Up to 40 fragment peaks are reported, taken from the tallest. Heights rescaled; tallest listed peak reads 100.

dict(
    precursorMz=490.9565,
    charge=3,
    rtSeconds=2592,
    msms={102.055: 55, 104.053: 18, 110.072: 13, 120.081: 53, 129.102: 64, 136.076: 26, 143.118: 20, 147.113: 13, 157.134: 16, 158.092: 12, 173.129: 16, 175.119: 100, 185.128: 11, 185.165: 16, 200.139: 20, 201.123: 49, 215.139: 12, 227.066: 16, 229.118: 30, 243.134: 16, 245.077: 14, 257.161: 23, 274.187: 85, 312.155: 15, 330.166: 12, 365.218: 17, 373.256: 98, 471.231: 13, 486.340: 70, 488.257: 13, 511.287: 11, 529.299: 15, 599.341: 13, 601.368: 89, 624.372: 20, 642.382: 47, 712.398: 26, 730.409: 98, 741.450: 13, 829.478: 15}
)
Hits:
- AKLESLVEDLVVR (0.98)
Formula: C65H115N17O21; Precursor error: +1.6 ppm; Share of listed intensity explained: 77%; Backbone bonds with an ion: 9 of 12; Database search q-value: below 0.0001; From protein: Chaperone protein DnaK (dnaK, B6EKA1); Position in protein: 302-314; Residues whose order the peaks leave open: A1-K2, L3-S5
Peak labels:
102.055,imm. E
158.092,y1-NH3
173.129,internal-SL-CO
175.119,y1
200.139,b2
201.123,internal-SL
215.139,internal-LE-CO
227.066,internal-ED-H2O
229.118,internal-VE
243.134,internal-LE
245.077,internal-ED
257.161,y2-NH3
274.187,y2
312.155,internal-LES-H2O
330.166,internal-LES
373.256,y3
486.340,y4
511.287,b5-H2O
529.299,b5
599.341,b11^2+
601.368,y5
624.372,b6-H2O
642.382,b6
712.398,y6-H2O
730.409,y6
741.450,b7
829.478,y7

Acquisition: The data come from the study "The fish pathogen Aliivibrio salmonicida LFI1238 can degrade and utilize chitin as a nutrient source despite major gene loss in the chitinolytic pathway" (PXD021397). The sample originates from Aliivibrio salmonicida LFI1238. Protease: trypsin. Mass spectrometer: Q Exactive. Fragmentation method: HCD.